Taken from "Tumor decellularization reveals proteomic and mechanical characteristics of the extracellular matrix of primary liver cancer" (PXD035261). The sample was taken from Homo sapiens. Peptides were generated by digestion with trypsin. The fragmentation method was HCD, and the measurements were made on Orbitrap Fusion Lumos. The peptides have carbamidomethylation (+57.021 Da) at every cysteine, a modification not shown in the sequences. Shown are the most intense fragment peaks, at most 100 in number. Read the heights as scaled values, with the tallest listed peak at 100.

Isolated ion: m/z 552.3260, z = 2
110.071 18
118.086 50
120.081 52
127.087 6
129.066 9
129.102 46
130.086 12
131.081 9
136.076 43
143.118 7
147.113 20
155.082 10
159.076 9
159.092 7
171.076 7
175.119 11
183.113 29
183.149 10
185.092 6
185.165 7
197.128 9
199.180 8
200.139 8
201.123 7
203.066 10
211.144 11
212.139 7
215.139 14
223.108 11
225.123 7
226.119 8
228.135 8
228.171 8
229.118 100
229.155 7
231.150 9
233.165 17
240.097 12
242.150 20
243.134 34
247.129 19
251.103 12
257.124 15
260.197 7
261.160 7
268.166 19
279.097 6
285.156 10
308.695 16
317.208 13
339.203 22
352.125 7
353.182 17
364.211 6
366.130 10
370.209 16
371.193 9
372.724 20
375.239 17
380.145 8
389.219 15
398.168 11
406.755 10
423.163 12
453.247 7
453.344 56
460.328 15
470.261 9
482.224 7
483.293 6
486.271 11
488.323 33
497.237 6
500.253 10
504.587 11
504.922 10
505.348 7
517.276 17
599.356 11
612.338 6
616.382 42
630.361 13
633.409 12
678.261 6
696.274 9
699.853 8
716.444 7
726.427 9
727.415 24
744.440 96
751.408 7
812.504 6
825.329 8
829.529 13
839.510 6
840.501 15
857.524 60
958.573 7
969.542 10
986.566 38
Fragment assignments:
| m/z | ion |
|---|---|
| 118.086 | y_1 |
| 120.081 | imm F |
| 211.144 | b_2-17 |
| 215.139 | int(LE-28) |
| 225.123 | int(LE-18) |
| 228.171 | b_2 |
| 229.118 | y_2-18 |
| 233.165 | int(FL-28) |
| 242.150 | int(LQ) |
| 243.134 | int(LE) |
| 247.129 | y_2 |
| 257.124 | int(QQ) |
| 261.160 | int(FL) |
| 308.695 | b_5^2 |
| 353.182 | int(QLE-18) |
| 364.211 | b_6-17^2 |
| 370.209 | int(LQQ) |
| 371.193 | int(QLE) |
| 372.724 | b_6^2 |
| 375.239 | b_3 |
| 389.219 | int(FLQ) |
| 460.328 | a_4 |
| 470.261 | y_4-18 |
| 483.293 | int(LQQL) |
| 488.323 | b_4 |
| 517.276 | int(FLQQ) |
| 599.356 | b_5-17 |
| 616.382 | b_5 |
| 716.444 | a_6 |
| 726.427 | b_6-18 |
| 727.415 | b_6-17 |
| 744.440 | b_6 |
| 829.529 | a_7 |
| 839.510 | b_7-18 |
| 840.501 | b_7-17 |
| 857.524 | b_7 |
| 958.573 | a_8 |
| 969.542 | b_8-17 |
| 986.566 | b_8 |
Candidate: KVFLQQLEV
Estimated probability: 0.99
Theoretical neutral mass: 1102.6386 Da | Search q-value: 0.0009 | From protein: Betaine--homocysteine S-methyltransferase 1 (BHMT, Q93088) | Position in protein: 139-147 | Organism: Homo sapiens | Measured neutral mass: 1102.637 Da | Stretches of unproven order: K1-V2